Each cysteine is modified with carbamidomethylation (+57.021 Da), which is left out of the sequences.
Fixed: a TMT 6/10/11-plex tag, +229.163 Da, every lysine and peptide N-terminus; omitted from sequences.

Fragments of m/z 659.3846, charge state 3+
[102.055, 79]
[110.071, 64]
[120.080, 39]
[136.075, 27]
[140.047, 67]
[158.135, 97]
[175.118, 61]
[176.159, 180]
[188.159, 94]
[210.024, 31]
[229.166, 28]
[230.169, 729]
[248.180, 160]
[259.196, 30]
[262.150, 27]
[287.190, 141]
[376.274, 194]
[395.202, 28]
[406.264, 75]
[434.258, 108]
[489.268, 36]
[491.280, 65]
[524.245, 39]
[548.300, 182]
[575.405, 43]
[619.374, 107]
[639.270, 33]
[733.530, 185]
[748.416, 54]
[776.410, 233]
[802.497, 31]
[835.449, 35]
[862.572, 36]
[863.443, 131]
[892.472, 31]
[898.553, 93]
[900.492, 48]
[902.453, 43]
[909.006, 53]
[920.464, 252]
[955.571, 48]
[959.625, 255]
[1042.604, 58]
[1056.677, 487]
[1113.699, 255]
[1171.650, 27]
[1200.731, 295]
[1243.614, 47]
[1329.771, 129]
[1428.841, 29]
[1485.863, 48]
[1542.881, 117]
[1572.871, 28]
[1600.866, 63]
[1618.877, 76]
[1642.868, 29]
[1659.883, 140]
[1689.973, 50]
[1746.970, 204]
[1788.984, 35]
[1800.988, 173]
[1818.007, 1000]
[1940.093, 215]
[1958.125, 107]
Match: GFGGVESGPPEKK (prob. 99%)
Elemental formula: C81[13C]12H149N18[15N]3O25 | Calculated monoisotopic mass: 1975.1347 Da | Precursor error: -1.4 ppm | Explained intensity: 56% | Bonds covered: 12 of 12 | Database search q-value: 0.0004 | Species: Nematostella vectensis
Labelled peaks: y1 (376.27) | y2 (733.53) | y3 (862.57) | y4 (959.63) | y5 (1056.68) | y6 (1113.70) | y7 (1200.73) | y8 (1329.77) | y9 (1428.84) | y10 (1485.86) | y11 (1542.88) | b1 (287.19) | b2 (434.26) | b3 (491.28) | b4 (548.30) | b6 (776.41) | b7 (863.44) | b8 (920.46) | b11 (1243.61) | b12 (1600.87) | b8-H2O (902.45) | a1 (259.20) | a2 (406.26) | a6 (748.42) | a7 (835.45) | a8 (892.47) | a12 (1572.87) | immonium E (102.06) | immonium F (120.08) | whole tag (230.17)

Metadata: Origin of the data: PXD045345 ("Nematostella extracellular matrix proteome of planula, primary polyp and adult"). Biological source: Nematostella vectensis. Experimental condition: material: decellularized mesoglea (extracellular matrix). Enzyme used for proteolysis: trypsin. MS used: Q Exactive.